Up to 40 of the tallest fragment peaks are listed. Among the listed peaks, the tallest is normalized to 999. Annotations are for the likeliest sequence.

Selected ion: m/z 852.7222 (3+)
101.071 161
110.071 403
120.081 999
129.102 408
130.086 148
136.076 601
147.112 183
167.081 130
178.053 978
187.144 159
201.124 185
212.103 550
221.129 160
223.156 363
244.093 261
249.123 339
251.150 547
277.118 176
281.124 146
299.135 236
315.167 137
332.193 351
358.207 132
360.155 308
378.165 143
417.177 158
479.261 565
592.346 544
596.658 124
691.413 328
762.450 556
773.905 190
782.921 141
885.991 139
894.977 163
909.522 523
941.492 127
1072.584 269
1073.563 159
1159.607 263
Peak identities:
- y1+, 147.112
- y3+, 332.193
- y4+, 479.261
- y5+, 592.346
- y6+, 691.413
- y7+, 762.450
- y8+, 909.522
- y9+, 1072.584
- y10+, 1159.607
- b2+, 277.118
- b3+, 378.165
- y1-H2O+, 129.102
- y1-NH3+, 130.086
- y2-NH3+, 201.124
- y3-NH3+, 315.167
- b3-H2O+, 360.155
- a2+, 249.123
- int NP, 212.103
- int PNS-H2O, 281.124
- int PNS, 299.135
- imm(F), 120.081
- imm(Y), 136.076
Top hit: EFTFTNC[+57.0215]DGNPNSYFAVLFNAK
Probability correct: 0.99
Molecular formula: C116H162N28O36S; Precursor error: +0.8 ppm; Share of listed intensity explained: 64%; Cleavages seen: 11 of 21; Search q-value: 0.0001; Protein match: Sushi domain-containing protein (DPMN_100300, A0A9D4LH93); Location: 445-466; Residues the ladder does not order: E1-F2, F4-N12, N20-A21

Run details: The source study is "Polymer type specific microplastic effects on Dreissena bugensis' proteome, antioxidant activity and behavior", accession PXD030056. Derived from Dreissena rostriformis bugensis. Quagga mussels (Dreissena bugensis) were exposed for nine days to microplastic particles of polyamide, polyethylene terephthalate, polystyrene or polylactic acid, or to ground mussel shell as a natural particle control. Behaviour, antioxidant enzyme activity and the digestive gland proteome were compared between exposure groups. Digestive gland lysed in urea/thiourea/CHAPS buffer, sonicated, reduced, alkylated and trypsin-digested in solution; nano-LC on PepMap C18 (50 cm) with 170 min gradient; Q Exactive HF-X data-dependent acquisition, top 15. The protease here was trypsin. What were the spectra measured on? Q Exactive HF-X.